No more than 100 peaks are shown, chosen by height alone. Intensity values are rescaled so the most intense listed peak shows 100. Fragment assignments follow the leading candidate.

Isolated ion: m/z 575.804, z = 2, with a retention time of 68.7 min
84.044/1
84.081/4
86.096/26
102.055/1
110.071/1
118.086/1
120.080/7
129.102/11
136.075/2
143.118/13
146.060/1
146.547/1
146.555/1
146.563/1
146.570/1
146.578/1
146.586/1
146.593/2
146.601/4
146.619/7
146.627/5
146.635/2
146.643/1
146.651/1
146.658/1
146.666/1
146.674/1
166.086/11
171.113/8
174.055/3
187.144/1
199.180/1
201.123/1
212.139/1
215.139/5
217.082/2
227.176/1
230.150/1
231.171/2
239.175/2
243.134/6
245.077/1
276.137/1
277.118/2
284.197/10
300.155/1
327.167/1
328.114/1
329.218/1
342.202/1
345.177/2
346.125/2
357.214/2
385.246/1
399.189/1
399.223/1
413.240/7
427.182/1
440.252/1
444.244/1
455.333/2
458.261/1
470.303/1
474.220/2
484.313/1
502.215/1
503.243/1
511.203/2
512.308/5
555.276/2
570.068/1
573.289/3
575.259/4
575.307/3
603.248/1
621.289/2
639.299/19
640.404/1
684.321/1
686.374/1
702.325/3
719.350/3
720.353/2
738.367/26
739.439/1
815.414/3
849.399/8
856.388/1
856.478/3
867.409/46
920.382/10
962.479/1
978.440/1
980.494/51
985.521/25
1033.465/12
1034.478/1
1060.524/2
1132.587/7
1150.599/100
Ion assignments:
m/z 166.086: y1+ +F
m/z 511.203: y4+ +TDE
m/z 639.299: y5+ +K
m/z 738.367: y6+ +V
m/z 867.409: y7+ +E
m/z 980.494: y8+ +I
m/z 171.113: b2+ +GL
m/z 284.197: b3+ +I
m/z 413.240: b4+ +E
m/z 512.308: b5+ +V
m/z 640.404: b6+ +K
m/z 856.478: b8+ +TD
m/z 985.521: b9+ +E
m/z 277.118: y2-H2O+
m/z 621.289: y5-H2O+
m/z 849.399: y7-H2O+
m/z 962.479: y8-H2O+
m/z 143.118: a2+
m/z 385.246: a4+
m/z 484.313: a5+
m/z 1150.599: precursor+
m/z 199.180: internal LI-CO
m/z 212.139: internal KT-H2O
m/z 215.139: internal IE-CO
m/z 217.082: internal TD
m/z 227.176: internal LI
m/z 230.150: internal KT
m/z 243.134: internal IE
m/z 245.077: internal DE
m/z 327.167: internal KTD-H2O
m/z 328.114: internal TDE-H2O
m/z 329.218: internal VKT
m/z 342.202: internal IEV
m/z 345.177: internal KTD
m/z 346.125: internal TDE
m/z 357.214: internal EVK
m/z 444.244: internal VKTD
m/z 458.261: internal EVKT
m/z 474.220: internal KTDE
m/z 84.044: imm. E-H2O
m/z 84.081: imm. K-NH3
m/z 86.096: imm. L/I
m/z 102.055: imm. E
m/z 120.080: imm. F
Call: GLIEVKTDEF
Conf.: 99%
Lower-ranked matches: nothing close
PTMs: none | Elemental formula: C52H83N11O18 | Backbone bonds with an ion: 7 of 9 | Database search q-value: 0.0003 | Protein match: Acetyl-CoA acetyltransferase, cytosolic (ACAT2, Q9BWD1) | Organism: Homo sapiens | Precursor neutral mass: 1149.593 Da

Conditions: Sample source (organism): Homo sapiens. The sample: run type: fraction series; strain: SK-N-MC expressing HLA-A*02:01; material: cells; health: Ewing sarcoma; treatment: untreated; extract: HLA class I peptides (bb7.2 immunoprecipitation); fraction: 3. The peptides were measured without protease digestion. MS instrument: Orbitrap Fusion.